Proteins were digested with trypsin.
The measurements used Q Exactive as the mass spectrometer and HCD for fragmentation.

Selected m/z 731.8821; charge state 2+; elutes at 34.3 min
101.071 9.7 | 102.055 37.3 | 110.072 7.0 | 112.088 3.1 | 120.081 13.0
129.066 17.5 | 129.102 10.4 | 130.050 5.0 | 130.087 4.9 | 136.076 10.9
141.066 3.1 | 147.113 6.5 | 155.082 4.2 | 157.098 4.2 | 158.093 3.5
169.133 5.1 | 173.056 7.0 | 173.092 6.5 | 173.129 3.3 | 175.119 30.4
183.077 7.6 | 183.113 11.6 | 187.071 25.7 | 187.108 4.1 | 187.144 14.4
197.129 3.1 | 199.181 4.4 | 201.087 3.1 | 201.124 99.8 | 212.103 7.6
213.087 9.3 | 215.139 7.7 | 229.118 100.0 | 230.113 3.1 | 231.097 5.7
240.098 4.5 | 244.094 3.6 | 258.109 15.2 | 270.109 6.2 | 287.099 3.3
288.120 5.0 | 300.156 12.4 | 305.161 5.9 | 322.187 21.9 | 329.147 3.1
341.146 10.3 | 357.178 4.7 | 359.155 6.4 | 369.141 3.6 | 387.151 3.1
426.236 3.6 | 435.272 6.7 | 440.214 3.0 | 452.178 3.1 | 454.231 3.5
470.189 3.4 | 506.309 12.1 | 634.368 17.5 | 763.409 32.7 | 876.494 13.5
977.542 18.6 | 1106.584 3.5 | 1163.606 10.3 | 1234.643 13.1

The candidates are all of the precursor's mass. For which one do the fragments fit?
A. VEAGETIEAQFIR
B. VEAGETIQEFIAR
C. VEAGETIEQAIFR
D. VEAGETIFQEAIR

VEAGETIEQAIFR (C). Counting the matched b and y ions gives 12 for A, 11 for B, 14 for C and 10 for D.

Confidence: 99%
Peak annotations:
- y1, 175.119
- y2, 322.187
- y3, 435.272
- y4, 506.309
- y5, 634.368
- y6, 763.409
- y7, 876.494
- y8, 977.542
- y9, 1106.584
- y10, 1163.606
- y11, 1234.643
- b2, 229.118
- b3, 300.156
- b4, 357.178
- y1-NH3, 158.093
- y2-NH3, 305.161
- a2, 201.124
- int AG, 129.066
- int EA-CO, 173.092
- int EA-H2O, 183.077
- int GE, 187.071
- int TI-CO, 187.144
- int TI-H2O, 197.129
- int EA, 201.087
- int ET-H2O, 213.087
- int TI, 215.139
- int EQ-CO, 230.113
- int ET, 231.097
- int EQ-H2O, 240.098
- int EQ, 258.109
- int GET-H2O, 270.109
- int GET, 288.120
- int EQA, 329.147
- int AGET, 359.155
- int EAGE, 387.151
- imm Q, 101.071
- imm E, 102.055
- imm R-NH3, 112.088
- imm F, 120.081